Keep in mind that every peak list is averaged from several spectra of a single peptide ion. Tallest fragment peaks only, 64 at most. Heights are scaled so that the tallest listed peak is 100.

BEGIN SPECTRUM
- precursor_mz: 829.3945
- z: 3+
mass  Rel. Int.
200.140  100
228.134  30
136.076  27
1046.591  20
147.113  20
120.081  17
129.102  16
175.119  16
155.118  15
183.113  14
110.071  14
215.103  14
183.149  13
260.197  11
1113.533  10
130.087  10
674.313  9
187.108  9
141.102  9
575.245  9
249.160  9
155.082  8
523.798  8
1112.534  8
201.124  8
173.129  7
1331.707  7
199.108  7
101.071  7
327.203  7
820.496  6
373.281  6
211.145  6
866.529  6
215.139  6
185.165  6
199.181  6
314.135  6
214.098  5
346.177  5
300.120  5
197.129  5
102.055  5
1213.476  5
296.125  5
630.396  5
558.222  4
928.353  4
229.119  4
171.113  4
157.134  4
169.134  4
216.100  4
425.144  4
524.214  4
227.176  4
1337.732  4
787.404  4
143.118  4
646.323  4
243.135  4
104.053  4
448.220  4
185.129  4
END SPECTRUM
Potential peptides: {"NIVDGN(+0.98)HQM(+15.99)EPGMPESFNVLLK": 0.80, "N(+0.98)IVDGNHQM(+15.99)EPGMPESFNVLLK": 0.05}
The site of the modification is ambiguous.
Source protein: DNA-directed RNA polymerase subunit beta (rpoB, P0A8V2) | Protein positions: 1307-1328 | Protein's organism: Escherichia coli
Fragment ions (best match): imm. Q = 101.07, imm. E = 102.06, imm. M = 104.05, imm. H = 110.07, imm. F = 120.08, y1-H2O = 129.10, y1-NH3 = 130.09, y1 = 147.11, int(PG) = 155.08, int(VD-CO) = 187.11, int(LL-CO) = 199.18, a2 = 200.14, int(VD) = 215.10, int(LL) = 227.18, b2 = 228.13, y2 = 260.20, int(PES-H2O) = 296.13, int(PES) = 314.14, b3 = 327.20, y3 = 373.28, int(DGN(+0.98)H) = 425.14, int(SFNV) = 448.22, y9 2+ = 523.80, int(PESFN) = 575.25, int(PESFNV) = 674.31, y7 = 820.50, y9 = 1046.59, y12 = 1331.71

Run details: Organism of origin: Escherichia coli. Fragmentation by HCD.